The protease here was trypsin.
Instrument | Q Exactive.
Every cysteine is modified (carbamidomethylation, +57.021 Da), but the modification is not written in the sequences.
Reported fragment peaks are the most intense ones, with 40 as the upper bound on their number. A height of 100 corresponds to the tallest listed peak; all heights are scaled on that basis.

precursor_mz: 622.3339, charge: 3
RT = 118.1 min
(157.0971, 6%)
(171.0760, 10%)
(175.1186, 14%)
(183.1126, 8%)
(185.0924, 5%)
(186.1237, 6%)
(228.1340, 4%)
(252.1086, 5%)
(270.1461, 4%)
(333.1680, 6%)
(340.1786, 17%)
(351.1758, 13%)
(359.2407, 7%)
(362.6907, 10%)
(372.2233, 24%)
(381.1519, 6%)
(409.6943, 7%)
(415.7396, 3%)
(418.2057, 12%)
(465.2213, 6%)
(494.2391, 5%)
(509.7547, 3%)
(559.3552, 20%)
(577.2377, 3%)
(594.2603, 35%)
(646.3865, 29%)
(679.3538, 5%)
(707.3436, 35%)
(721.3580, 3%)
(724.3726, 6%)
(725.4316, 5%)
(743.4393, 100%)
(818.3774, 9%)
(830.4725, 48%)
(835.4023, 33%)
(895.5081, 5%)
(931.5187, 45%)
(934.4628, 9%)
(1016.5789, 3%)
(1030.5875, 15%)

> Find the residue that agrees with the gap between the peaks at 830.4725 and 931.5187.
The two peaks differ by 101.0462; this matches threonine (T), residue mass 101.0477.

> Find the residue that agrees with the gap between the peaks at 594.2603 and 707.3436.
Subtraction gives 113.0833, which matches the residue mass of leucine or isoleucine (L/I) (113.0841).

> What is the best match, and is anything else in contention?
NVHNELQVTSPSSLLAR
Confidence: firm, 99%

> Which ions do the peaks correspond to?
157.0971: int. SP-CO; 175.1186: y1+; 185.0924: int. SP; 186.1237: a2+; 228.1340: int. QV; 252.1086: int. HN; 333.1680: b3-H2O+; 351.1758: b3+; 359.2407: y3+; 372.2233: y7++; 381.1519: int. HNE; 409.6943: b7-NH3++; 415.7396: y8++; 418.2057: b7++; 465.2213: b4+; 509.7547: b9-NH3++; 559.3552: y5+; 577.2377: b5-NH3+; 594.2603: b5+; 646.3865: y6+; 679.3538: a6+; 707.3436: b6+; 725.4316: y7-H2O+; 743.4393: y7+; 818.3774: b7-NH3+; 830.4725: y8+; 835.4023: b7+; 931.5187: y9+; 1030.5875: y10+

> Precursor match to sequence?
-0.2 ppm, based on a calculated m/z of 622.3340.

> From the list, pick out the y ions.
y1, y3, y5, y6, y7, y8, y9 and y10.

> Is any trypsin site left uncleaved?
There are none.

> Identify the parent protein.
BON domain-containing protein (PA4426, Q9HVY9), residues 107 to 123.